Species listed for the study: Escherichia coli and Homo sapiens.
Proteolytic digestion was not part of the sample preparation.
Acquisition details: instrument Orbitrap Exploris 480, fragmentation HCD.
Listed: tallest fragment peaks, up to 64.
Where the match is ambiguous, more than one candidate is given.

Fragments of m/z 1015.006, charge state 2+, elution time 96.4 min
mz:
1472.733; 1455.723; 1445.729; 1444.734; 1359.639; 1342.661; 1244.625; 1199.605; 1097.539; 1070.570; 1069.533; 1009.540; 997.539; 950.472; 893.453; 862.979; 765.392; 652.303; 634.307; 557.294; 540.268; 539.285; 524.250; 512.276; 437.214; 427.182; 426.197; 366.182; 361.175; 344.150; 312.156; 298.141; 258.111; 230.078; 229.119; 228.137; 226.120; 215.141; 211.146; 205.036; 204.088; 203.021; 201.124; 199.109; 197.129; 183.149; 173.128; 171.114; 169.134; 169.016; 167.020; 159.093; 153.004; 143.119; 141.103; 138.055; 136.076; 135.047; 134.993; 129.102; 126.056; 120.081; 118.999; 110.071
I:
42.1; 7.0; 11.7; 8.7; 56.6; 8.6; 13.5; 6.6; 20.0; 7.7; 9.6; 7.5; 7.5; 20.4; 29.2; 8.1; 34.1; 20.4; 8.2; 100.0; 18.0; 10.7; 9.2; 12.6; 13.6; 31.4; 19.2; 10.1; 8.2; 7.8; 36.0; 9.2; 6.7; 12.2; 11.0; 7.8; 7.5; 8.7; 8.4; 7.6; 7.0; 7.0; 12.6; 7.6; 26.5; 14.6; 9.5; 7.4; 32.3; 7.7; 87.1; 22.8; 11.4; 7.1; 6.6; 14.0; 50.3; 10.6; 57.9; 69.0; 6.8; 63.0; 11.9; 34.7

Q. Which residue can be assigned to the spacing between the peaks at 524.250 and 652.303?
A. With a residue mass of 128.059, glutamine (Q) matches the gap of 128.053.

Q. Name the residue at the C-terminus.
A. L/I, that is, leucine or isoleucine.

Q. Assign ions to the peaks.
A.
- 361.175: y3 +DNL
- 557.294: y5 +PV
- 229.119: b2 +DL
- 366.182: b3 +H
- 437.214: b4 +A
- 524.250: b5 +S
- 652.303: b6 +Q
- 765.392: b7 +I
- 893.453: b8 +Q
- 950.472: b9 +G
- 1097.539: b10 +F
- 1244.625: b11 +F
- 1359.639: b12 +D
- 1472.733: b13 +I
- 228.137: y2-H2O
- 344.150: y3-NH3
- 539.285: y5-H2O
- 540.268: y5-NH3
- 201.124: a2
- 1444.734: a13
- 169.134: internal PV-CO
- 183.149: internal IP-CO
- 197.129: internal PV
- 211.146: internal IP
- 230.078: internal DN
- 312.156: internal PVD
- 426.197: internal PVDN
- 110.071: H immonium
- 120.081: F immonium
- 1445.729: a13 13C

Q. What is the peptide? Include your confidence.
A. DLHASQIQGFFDIPVDNL (confidence 99%)